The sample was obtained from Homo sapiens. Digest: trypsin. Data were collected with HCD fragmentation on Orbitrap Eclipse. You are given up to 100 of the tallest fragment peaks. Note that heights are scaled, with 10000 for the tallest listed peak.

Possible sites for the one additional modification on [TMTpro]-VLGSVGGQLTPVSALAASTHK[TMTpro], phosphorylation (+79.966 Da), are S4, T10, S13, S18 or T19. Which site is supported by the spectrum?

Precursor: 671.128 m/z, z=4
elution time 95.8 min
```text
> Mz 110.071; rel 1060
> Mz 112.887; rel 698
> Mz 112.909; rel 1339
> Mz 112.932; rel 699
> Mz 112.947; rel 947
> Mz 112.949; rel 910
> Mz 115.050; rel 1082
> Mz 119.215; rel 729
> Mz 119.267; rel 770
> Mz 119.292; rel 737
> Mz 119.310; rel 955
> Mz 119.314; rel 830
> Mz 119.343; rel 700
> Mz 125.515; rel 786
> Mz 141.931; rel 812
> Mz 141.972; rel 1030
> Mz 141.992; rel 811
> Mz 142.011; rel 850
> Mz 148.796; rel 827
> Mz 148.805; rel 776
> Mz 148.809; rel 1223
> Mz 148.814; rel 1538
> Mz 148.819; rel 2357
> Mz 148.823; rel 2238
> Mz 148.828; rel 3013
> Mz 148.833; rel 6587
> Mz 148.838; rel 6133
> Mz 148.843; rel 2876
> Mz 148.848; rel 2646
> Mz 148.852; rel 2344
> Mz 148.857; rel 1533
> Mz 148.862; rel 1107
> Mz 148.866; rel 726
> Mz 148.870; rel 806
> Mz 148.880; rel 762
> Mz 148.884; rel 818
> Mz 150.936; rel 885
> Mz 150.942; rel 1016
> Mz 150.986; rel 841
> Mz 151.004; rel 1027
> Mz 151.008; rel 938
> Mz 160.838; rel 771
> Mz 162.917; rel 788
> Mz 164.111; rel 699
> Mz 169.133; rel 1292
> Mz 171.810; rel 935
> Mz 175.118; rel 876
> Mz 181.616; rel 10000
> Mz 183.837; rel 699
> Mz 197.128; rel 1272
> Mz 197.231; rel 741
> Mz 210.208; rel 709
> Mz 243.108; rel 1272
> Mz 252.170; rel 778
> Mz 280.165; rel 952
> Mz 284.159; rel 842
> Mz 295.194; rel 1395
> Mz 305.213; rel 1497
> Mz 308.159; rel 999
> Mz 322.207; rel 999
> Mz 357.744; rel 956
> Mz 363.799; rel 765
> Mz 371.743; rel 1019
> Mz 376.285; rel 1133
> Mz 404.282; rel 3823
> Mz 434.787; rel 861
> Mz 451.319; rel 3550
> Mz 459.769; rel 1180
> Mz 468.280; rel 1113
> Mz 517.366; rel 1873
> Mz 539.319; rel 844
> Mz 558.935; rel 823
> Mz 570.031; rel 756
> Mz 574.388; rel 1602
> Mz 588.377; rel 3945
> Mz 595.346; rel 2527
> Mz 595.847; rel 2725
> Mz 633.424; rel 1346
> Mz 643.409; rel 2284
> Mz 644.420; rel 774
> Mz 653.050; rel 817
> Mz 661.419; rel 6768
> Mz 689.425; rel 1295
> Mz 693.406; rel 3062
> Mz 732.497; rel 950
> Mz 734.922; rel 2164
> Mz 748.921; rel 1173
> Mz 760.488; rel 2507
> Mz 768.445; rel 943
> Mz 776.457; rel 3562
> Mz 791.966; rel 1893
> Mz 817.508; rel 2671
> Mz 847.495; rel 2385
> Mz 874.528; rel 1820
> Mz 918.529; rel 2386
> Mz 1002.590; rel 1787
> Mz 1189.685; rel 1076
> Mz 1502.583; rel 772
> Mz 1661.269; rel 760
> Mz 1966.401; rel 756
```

Position of the modification: T10. Written out: [TMTpro]-VLGSVGGQLT[Phospho]PVSALAASTHK[TMTpro]. ion(s): y_9 2+ at 595.346, y_11 2+ at 693.406 and y_9 at 1189.685 | fits: T10 | does not fit: S13. The evidence from b_4 at 661.419, b_5 at 760.488 and b_6 at 817.508 fits T10 and not S4. T10 fits y_9 2+ at 595.346, y_11 2+ at 693.406 and y_4 at 776.457; the alternative, S18, fails to.

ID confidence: 99%
Matched peaks:
| m/z | ion |
|---|---|
| 451.32 | y_1 |
| 588.38 | y_2 |
| 689.43 | y_3 |
| 776.46 | y_4 |
| 847.50 | y_5 |
| 918.53 | y_6 |
| 459.77 | y_6 2+ |
| 1189.69 | y_9 |
| 595.35 | y_9 2+ |
| 693.41 | y_11 2+ |
| 404.28 | b_1 |
| 517.37 | b_2 |
| 574.39 | b_3 |
| 661.42 | b_4 |
| 760.49 | b_5 |
| 817.51 | b_6 |
| 874.53 | b_7 |
| 1002.59 | b_8 |
| 734.92 | y_12-H3PO4 2+ |
| 643.41 | b_4-H2O |
| 376.29 | a_1 |
| 633.42 | a_4 |
| 732.50 | a_5 |
| 243.11 | int(GGQ) |
| 284.16 | int(PVS) |
| 468.28 | int(PVSAL) |
| 539.32 | int(PVSALA) |
| 110.07 | imm H |
| 305.21 | tag ion |
| 595.85 | y_9 2+ isotope |